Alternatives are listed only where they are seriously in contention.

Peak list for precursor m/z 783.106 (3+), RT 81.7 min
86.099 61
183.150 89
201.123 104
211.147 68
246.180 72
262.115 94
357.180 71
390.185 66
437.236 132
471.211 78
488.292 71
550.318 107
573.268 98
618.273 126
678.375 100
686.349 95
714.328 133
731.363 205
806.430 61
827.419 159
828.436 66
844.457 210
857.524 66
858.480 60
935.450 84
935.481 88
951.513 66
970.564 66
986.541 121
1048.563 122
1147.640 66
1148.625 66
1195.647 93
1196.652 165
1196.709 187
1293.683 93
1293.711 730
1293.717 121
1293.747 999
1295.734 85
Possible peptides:
1. DLQNFLIPIPPLEIQQEIVK: fairly high
2. DLQNFLIPIPPIEIQQEIVK: very low
Mass alone cannot separate the I and L versions.
Modifications: none | Monoisotopic mass: 2346.3199 Da | Intensity explained: 46% | Bonds covered: 10 of 19 | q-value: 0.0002 | Measured neutral mass: 2346.296 Da
Fragment annotation (top candidate):
86.099 61 imm L/I
183.150 89 ?
201.123 104 a2
211.147 68 ?
246.180 72 y2
262.115 94 ?
357.180 71 b3
390.185 66 ?
437.236 132 internal PPLE
471.211 78 b4
488.292 71 ?
550.318 107 y9(2+)
573.268 98 ?
618.273 126 ?
678.375 100 ?
686.349 95 ?
714.328 133 ?
731.363 205 b6
806.430 61 ?
827.419 159 b7-NH3
828.436 66 ?
844.457 210 b7
857.524 66 y7
858.480 60 ?
935.450 84 ?
935.481 88 ?
951.513 66 ?
970.564 66 ?
986.541 121 y8
1048.563 122 ?
1147.640 66 ?
1148.625 66 ?
1195.647 93 ?
1196.652 165 ?
1196.709 187 y10
1293.683 93 ?
1293.711 730 ?
1293.717 121 ?
1293.747 999 y11
1295.734 85 ?

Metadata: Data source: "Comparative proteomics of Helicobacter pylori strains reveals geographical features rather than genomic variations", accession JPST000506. Digestion protease: trypsin.